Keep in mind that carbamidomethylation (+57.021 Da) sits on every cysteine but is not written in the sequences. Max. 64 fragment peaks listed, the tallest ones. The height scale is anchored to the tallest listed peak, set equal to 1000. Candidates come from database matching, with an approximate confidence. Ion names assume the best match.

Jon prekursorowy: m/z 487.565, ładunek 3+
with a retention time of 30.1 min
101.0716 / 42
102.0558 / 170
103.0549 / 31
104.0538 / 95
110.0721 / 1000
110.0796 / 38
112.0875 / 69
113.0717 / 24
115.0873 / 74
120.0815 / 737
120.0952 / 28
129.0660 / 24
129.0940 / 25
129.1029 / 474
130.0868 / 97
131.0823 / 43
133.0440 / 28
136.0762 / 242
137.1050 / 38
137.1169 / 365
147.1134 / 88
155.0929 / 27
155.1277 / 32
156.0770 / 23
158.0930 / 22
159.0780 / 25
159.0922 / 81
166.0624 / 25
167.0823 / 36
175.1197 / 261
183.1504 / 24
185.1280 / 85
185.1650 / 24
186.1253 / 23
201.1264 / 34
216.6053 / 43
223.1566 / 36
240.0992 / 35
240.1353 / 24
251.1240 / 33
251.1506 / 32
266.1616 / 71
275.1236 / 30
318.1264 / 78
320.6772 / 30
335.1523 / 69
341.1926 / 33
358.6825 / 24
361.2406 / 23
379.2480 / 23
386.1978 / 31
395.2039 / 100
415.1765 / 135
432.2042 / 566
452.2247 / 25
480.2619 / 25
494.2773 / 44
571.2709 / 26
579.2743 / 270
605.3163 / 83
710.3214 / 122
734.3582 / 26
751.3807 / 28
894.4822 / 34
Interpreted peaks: y1 +R = 175.1197, y2 +C = 335.1523, y3 +P = 432.2042, y3^2+ = 216.6053, y4 +F = 579.2743, y5 +M = 710.3214, b2 +HK = 266.1616, b3 +I = 379.2480, b4 +D = 494.2773, b6 +EQ = 751.3807, y1-NH3 = 158.0930, y2-NH3 = 318.1264, y3-NH3 = 415.1765, b3-H2O = 361.2406, b5-H2O = 605.3163, b6-NH3 = 734.3582, immonium Q = 101.0716, immonium E = 102.0558, immonium M = 104.0538, immonium H = 110.0721, immonium R-NH3 = 112.0875, immonium F = 120.0815, immonium C(cam) = 133.0440
Call: HKIDEQMFPCR (98%)
Modifications: only the fixed ones | Monoisotopic mass: 1459.6700 Da | Intensity explained: 61% | Bonds covered: 8 of 10 | Source protein: Muskelin (MKLN1, Q9UL63) | Location: 119-129 | Species: Homo sapiens | Residues whose order the peaks leave open: H1-K2, E5-Q6

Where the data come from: The biological source of the sample is Homo sapiens. Recorded for this sample: material: cultured colon cancer cells; method: Q Exactive LC-MS/MS. Enzyme: trypsin. Dissociation method: HCD.